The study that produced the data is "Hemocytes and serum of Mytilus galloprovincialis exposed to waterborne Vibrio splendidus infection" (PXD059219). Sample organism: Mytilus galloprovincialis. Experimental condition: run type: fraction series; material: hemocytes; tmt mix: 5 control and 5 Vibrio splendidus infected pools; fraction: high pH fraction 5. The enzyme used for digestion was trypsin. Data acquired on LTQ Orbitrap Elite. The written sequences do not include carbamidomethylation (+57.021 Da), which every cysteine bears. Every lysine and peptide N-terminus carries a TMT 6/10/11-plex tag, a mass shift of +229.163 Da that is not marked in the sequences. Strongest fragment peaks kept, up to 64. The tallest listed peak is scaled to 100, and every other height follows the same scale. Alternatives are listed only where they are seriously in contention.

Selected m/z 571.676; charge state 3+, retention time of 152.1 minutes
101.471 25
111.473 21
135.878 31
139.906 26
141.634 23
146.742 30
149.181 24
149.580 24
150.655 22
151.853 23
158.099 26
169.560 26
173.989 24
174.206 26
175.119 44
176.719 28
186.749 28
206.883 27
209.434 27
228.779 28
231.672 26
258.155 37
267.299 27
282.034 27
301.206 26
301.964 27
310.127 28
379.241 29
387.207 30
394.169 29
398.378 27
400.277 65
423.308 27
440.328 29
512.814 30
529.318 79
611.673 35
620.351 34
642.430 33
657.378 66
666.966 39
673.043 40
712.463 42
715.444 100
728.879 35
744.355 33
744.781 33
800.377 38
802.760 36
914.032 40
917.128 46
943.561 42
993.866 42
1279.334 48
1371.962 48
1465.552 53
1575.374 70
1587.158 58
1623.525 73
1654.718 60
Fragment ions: y1 +R = 175.119; y7 = 715.444; y9 +DI = 943.561; b1 +A = 301.206; b2 +V = 400.277; b3 +E = 529.318; b4 +Q = 657.378
First choice: AVEQIDIGGVTLLR
Confidence: firm
Modified residues: only the fixed ones | Formula: C73[13C]4H134N19[15N]O23 | Matched intensity: 19% | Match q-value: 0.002 | Source protein: Bifunctional purine biosynthesis protein ATIC (MGAL_10B056765, A0A8B6CPA4) | Residues: 121-134 | Species: Mytilus galloprovincialis